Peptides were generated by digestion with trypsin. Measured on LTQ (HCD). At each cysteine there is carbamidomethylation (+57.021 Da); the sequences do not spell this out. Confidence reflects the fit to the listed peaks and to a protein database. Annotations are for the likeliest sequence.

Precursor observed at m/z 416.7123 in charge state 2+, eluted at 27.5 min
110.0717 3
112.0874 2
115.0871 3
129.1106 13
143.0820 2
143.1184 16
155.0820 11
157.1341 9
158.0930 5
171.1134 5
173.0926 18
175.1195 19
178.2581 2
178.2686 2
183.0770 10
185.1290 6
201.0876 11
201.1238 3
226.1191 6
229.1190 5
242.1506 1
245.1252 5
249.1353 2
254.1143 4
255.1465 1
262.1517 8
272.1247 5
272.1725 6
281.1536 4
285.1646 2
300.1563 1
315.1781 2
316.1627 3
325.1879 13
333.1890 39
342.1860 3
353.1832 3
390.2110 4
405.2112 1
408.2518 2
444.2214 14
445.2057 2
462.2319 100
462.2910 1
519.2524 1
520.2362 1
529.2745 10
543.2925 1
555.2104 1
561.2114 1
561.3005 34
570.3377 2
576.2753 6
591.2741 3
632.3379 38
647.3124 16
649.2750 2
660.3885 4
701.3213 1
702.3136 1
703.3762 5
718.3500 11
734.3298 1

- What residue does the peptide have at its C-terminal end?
  It is arginine (R).

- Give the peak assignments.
  175.1195 y1 +R | 262.1517 y2 +S | 333.1890 y3 +A | 462.2319 y4 +E | 561.3005 y5 +V | 281.1536 y5²⁺ | 632.3379 y6 +A | 703.3762 y7 +A | 201.0876 b2 +EA | 272.1247 b3 +A | 158.0930 y1-NH3 | 245.1252 y2-NH3 | 315.1781 y3-H2O | 316.1627 y3-NH3 | 444.2214 y4-H2O | 445.2057 y4-NH3 | 543.2925 y5-H2O | 183.0770 b2-H2O | 254.1143 b3-H2O | 353.1832 b4-H2O | 173.0926 a2 | 115.0871 internal-AA-CO | 143.0820 internal-AA | 143.1184 internal-AV-CO | 171.1134 internal-AV | 201.1238 internal-VE-CO | 229.1190 internal-VE | 242.1506 internal-AAV | 300.1563 internal-AVE | 112.0874 imm(R-NH3)

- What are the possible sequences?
  EAAVEASR 99%
Apparently also in the isolation window: IAAGEGASR (2+), giving 185.1290 b2 | 390.2110 y4 | 519.2524 y5 | 576.2753 y6 | 647.3124 y7 | 718.3500 y8